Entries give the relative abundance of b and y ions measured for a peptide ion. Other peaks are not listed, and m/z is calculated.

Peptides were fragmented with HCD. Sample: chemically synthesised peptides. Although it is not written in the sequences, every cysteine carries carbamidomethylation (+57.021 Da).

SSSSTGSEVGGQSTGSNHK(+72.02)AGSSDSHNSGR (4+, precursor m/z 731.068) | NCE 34
175.0713:27 "b2"
570.2743:29 "y5"
700.6411:58 "y21(3+)"
835.3673:31 "y16(2+)"
885.8911:49 "y17(2+)"
929.4072:46 "y18(2+)"
1050.4579:100 "y21(2+)"

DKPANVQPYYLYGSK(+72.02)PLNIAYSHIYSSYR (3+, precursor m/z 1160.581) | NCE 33
175.1190:19 "y1"
244.1292:8 "b2"
425.2143:10 "y3"
512.2463:19 "y4"
588.2776:7 "y9(2+)"
623.7962:10 "y10(2+)"
625.3304:11 "b6"
675.3097:55 "y5"
680.3383:11 "y11(2+)"
737.3597:16 "y12(2+)"
753.3890:27 "b7"
788.3937:34 "y6"
842.4281:44 "y14(2+)"
925.4526:31 "y7"
942.4861:9 "y15(2+)"
1012.4847:66 "y8"
1013.5051:34 "b9"
1014.5129:10 "y17(2+)"
1152.5865:9 "y19(2+)"
1175.5480:59 "y9"
1176.5684:49 "b10"
1246.5851:92 "y10"
1289.6525:19 "b11"
1346.6740:11 "b23(2+)"
1359.6692:33 "y11"
1364.1763:10 "y22(2+)"
1473.7122:35 "y12"
1596.7693:11 "b14"
1683.8489:100 "y14"
1796.8854:8 "b15"

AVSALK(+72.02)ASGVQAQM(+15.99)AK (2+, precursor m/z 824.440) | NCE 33
147.1128:9 "y1"
171.1128:29 "b2"
218.1499:14 "y2"
258.1448:27 "b3"
329.1819:38 "b4"
365.1853:23 "y3"
429.2400:5 "b9(2+)"
442.2660:24 "b5"
468.2344:3 "y9(2+)"
493.2439:15 "y4"
564.2810:27 "y5"
642.3821:10 "b6"
692.3396:18 "y6"
791.4080:13 "y7"
848.4294:37 "y8"
935.4615:75 "y9"
1006.4986:100 "y10"
1206.6147:44 "y11"
1319.6987:10 "y12"
1390.7358:6 "y13"